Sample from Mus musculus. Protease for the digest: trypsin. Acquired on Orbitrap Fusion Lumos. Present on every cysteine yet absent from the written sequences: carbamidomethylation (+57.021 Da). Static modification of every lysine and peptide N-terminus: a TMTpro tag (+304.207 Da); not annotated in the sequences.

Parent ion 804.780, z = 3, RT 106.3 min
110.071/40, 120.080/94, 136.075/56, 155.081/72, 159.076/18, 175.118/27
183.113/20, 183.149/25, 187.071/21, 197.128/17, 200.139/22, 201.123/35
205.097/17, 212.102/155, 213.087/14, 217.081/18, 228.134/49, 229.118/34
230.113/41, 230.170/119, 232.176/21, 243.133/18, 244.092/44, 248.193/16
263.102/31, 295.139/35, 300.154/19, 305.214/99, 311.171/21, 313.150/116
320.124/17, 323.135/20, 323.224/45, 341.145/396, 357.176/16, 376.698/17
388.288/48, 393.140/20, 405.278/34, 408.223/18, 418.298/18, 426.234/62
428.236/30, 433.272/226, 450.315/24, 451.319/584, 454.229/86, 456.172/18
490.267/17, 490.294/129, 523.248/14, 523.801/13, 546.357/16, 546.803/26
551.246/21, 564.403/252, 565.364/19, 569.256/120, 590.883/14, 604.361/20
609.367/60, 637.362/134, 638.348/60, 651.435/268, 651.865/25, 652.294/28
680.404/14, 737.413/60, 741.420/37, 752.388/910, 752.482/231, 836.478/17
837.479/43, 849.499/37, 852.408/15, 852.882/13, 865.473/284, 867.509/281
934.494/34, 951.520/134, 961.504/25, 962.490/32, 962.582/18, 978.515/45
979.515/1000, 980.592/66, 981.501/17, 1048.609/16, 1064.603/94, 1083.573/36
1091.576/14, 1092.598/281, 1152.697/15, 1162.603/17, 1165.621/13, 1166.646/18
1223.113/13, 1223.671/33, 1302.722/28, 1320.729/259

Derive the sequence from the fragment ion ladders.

The precursor is at m/z 804.780, its charge is 3+, and its neutral mass is 2411.318 Da.

Take water plus a proton (19.018) as the start and read the y series from the C-terminus:
y1 451.319: +432.301 = K(+304.21)
y2 564.403: +113.084 = L/I
y3 651.435: +87.032 = S
y4 752.482: +101.047 = T
y5 867.509: +115.027 = D
y6 980.592: +113.083 = L/I
y 1223.671: +243.079 = a gap that may be D + Q, or E + N (this step gives no order)
y 1320.729: +97.058 = P
Gap between the last y ion and the whole peptide (MH+): 1091.60 = an unresolved gap

b series, reading in from the N-terminus, initial value a proton (1.007):
b1 433.272: +432.265 = Q with the terminal +304.21
b2 490.294: +57.022 = G
b3 637.362: +147.068 = F
b4 752.388: +115.026 = D
b5 865.473: +113.085 = L/I
b6 979.515: +114.042 = N
b7 1092.598: +113.083 = L/I

The steps fix QGFDLNLP[gap 243.079]LDTSLK, where a mass stands for residues that they leave open. Any L could be I.

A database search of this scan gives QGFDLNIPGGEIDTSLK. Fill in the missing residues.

- GGE: calculated 243.086, observed 243.079
Its calculated mass is 2411.319 Da, and the precursor gives 2411.318.

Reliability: 0.99
Assigned peaks: 979.515 = b6, 752.388 = b4, 451.319 = y1, 341.145 = internal PGGE, 865.473 = b5, 867.509 = y5, 1092.598 = b7, 651.435 = y3, 1320.729 = y10, 564.403 = y2, 752.482 = y4, 433.272 = b1, 212.102 = internal PGG, 637.362 = b3, 951.520 = a6, 490.294 = b2, 569.256 = internal PGGEID, 305.214 = intact tag, 120.080 = Imm-F, 1064.603 = a7, 454.229 = internal PGGEI, 155.081 = internal PG, 980.592 = y6, 609.367 = a3, 228.134 = internal LN, 244.092 = internal GGE, 837.479 = a5, 849.499 = y5-H2O, 201.123 = internal SL, 229.118 = internal DL, 405.278 = a1, 1223.671 = y9, 962.490 = b6-NH3, 263.102 = internal FD, 1302.722 = y10-H2O, 546.803 = y7-NH3++, 961.504 = b6-H2O, 651.865 = y10-H2O++, 200.139 = internal LN-CO, 187.071 = internal GE, 183.113 = internal SL-H2O, 300.154 = internal GEI, 217.081 = internal DT, 243.133 = internal EI, 159.076 = internal GE-CO, 962.582 = y6-H2O, 320.124 = internal GFD, 205.097 = internal GF, 357.176 = internal GGEI